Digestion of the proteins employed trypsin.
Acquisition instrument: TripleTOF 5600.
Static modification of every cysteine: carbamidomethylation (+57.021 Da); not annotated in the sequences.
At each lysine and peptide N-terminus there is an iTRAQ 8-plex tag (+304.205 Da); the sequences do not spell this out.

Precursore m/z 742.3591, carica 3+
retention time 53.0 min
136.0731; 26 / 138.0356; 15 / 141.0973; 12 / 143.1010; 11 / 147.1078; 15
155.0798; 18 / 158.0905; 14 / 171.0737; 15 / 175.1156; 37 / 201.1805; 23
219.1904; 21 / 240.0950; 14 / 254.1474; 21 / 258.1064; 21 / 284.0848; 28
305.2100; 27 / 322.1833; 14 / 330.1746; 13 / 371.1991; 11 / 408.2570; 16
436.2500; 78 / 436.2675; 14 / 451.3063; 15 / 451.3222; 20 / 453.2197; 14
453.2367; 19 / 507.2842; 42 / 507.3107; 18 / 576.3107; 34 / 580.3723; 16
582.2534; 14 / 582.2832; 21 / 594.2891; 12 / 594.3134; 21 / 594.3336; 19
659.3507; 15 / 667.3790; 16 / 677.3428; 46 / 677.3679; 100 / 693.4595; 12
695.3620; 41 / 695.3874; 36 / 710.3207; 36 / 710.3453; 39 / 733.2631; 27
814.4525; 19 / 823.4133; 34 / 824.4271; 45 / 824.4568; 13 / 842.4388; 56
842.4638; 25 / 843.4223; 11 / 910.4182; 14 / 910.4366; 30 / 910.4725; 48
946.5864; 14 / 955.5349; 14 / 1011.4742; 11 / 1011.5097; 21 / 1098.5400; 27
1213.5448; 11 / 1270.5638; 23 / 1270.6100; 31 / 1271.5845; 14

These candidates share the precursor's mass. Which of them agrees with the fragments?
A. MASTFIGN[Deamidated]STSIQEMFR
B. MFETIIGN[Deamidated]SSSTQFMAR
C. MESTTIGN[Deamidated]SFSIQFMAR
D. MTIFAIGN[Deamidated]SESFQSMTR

A, i.e. MASTFIGN[Deamidated]STSIQEMFR.

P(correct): 95%
Fragment annotation:
m/z 677.3679: b(4)-H2O
m/z 436.2500: b(1)
m/z 842.4388: b(5)
m/z 824.4271: b(5)-H2O
m/z 507.2842: b(2)
m/z 695.3620: b(4)
m/z 175.1156: y(1)
m/z 710.3207: y(5)
m/z 576.3107: b(3)-H2O
m/z 823.4133: y(6)
m/z 910.4366: y(7)
m/z 305.2100: tag ion
m/z 1098.5400: y(9)
m/z 1270.5638: y(11)
m/z 594.3134: b(3)
m/z 1011.5097: y(8)
m/z 258.1064: int QE
m/z 408.2570: a(1)
m/z 955.5349: b(6)
m/z 453.2197: y(3)
m/z 158.0905: y(1)-NH3
m/z 240.0950: int QE-H2O
m/z 322.1833: y(2)
m/z 1213.5448: y(10)